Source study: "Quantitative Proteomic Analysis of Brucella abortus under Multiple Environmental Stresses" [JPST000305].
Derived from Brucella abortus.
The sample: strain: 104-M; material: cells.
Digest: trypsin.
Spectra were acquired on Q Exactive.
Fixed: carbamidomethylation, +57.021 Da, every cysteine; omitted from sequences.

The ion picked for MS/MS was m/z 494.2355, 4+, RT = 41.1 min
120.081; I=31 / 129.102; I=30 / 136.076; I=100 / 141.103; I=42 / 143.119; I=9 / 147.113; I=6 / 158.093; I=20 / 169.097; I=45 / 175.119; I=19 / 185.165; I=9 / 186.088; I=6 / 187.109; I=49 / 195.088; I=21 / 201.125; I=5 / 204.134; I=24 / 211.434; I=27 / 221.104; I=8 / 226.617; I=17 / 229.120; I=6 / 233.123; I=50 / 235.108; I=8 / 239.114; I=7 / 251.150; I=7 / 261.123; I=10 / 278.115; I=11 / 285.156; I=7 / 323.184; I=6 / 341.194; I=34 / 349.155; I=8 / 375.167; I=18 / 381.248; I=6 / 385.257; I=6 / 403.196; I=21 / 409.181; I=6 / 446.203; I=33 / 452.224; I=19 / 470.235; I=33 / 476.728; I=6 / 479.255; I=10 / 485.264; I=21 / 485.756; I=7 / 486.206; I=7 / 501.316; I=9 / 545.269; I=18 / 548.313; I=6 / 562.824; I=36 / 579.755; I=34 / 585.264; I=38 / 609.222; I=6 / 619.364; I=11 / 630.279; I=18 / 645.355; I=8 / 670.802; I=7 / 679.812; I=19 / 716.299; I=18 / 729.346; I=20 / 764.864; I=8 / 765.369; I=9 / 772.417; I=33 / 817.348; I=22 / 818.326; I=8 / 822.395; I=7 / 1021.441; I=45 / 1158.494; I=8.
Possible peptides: {"APYNAVVTHGFTMDEHGK": "confident, 99%"}
Formula: C87H128N24O27S
Precursor mass error: +1.4 ppm
Bond coverage: 14 of 17
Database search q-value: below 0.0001
Protein: Isoleucine--tRNA ligase (ileS, P0C123)
Precursor neutral mass: 1972.913 Da
Assignments: 120.081 [F immonium], 129.102 [y1-H2O], 136.076 [Y immonium], 141.103 [a2], 147.113 [y1], 158.093 [int. NA-CO], 169.097 [b2], 186.088 [int. NA], 187.109 [y2-NH3], 195.088 [int. HG], 201.125 [int. VT], 204.134 [y2], 221.104 [int. TH-H2O], 226.617 [y4-H2O++], 239.114 [int. TH], 261.123 [int. PY], 278.115 [int. YN], 285.156 [int. NAV], 323.184 [y3-H2O], 341.194 [y3], 375.167 [int. PYN], 409.181 [y7++], 446.203 [b4], 452.224 [y4-H2O], 470.235 [y4], 545.269 [int. PYNAV], 579.755 [y10++], 585.264 [y5], 630.279 [y11++], 670.802 [y12-H2O++], 679.812 [y12++], 716.299 [y6], 729.346 [y13++], 764.864 [y14++], 765.369 [y14++ iso1], 817.348 [y7], 1021.441 [y9], 1158.494 [y10]